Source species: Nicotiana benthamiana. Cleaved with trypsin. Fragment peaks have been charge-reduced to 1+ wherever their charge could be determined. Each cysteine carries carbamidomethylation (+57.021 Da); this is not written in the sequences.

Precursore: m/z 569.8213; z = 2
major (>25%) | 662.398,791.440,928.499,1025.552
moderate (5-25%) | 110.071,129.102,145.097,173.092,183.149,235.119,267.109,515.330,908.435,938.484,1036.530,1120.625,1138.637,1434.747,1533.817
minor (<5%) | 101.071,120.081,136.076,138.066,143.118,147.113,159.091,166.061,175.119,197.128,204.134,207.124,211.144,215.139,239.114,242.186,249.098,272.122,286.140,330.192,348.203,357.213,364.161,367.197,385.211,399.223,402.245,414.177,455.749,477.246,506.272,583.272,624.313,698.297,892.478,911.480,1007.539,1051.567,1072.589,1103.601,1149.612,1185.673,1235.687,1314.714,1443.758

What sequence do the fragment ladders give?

The precursor sits at m/z 569.8213 with charge 2+, so the neutral mass is 1137.628 Da.

Starting from water plus a proton (19.018), the y series reads from the C-terminus:
y1 175.119: +156.101 = R
y3 402.245: +227.126 = a gap that may be A + R, or L/I + N, or Q + V (this step gives no order)
y4 515.330: +113.085 = L/I
y5 662.398: +147.068 = F
y6 791.440: +129.042 = E
y7 928.499: +137.059 = H
y8 1025.552: +97.053 = P
From the final y ion to the whole peptide (MH+): 113.08 = L/I

b-ion series, N-terminus onward, starting at 1.007 (a proton):
b2 211.144: +210.137 = a gap that may be L/I + P (this step gives no order)
b3 348.203: +137.059 = H
b4 477.246: +129.043 = E
b5 624.313: +147.067 = F

Putting the steps together: LPHEFL<227.126>R. This is not a full sequence. Read L as L or I.

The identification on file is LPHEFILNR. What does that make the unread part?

227.126: LN, 227.127 by calculation
Total: 1137.629 Da calculated, 1137.628 Da from the precursor.

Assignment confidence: very strong
Peaks accounted for: {"175.119": "y1", "402.245": "y3", "515.330": "y4", "662.398": "y5", "791.440": "y6", "928.499": "y7", "1025.552": "y8", "211.144": "b2", "348.203": "b3", "477.246": "b4", "624.313": "b5", "911.480": "y7-17", "455.749": "y7-18^2", "1007.539": "y8-18", "330.192": "b3-18", "183.149": "a2", "1138.637": "p", "207.124": "internal PH-28", "235.119": "internal PH", "239.114": "internal HE-28", "249.098": "internal HE-18", "267.109": "internal HE", "364.161": "internal PHE", "414.177": "internal HEF", "110.071": "immonium H", "120.081": "immonium F"}